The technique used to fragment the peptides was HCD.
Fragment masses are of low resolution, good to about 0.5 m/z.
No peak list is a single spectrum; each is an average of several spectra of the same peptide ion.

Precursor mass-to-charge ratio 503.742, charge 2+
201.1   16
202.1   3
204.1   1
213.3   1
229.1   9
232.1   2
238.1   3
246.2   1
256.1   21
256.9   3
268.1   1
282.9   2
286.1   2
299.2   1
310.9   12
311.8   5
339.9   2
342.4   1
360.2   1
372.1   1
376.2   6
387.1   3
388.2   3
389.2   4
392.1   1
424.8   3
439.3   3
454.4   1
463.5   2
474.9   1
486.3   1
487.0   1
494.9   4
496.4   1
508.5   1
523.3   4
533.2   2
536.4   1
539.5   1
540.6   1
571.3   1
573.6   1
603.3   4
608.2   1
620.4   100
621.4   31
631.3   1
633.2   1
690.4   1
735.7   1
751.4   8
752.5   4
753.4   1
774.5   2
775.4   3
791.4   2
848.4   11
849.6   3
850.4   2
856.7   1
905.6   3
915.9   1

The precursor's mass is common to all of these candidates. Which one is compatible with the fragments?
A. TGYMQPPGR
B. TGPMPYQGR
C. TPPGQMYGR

B, peptide TGPMPYQGR. Matches (b and y ions) = 6 for A, 13 for B and 3 for C.

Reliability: 99%
Ion assignments: 238.1 is b3-H2O, 256.1 is b3, 310.9 is y5²⁺, 376.2 is y6²⁺, 424.8 is y7²⁺, 494.9 is prec-H2O²⁺, 523.3 is y4, 603.3 is y5-NH3, 620.4 is y5, 621.4 is y5 isotope, 751.4 is y6, 752.5 is y6 isotope, 775.4 is b7, 848.4 is y7, 849.6 is y7 isotope, 905.6 is y8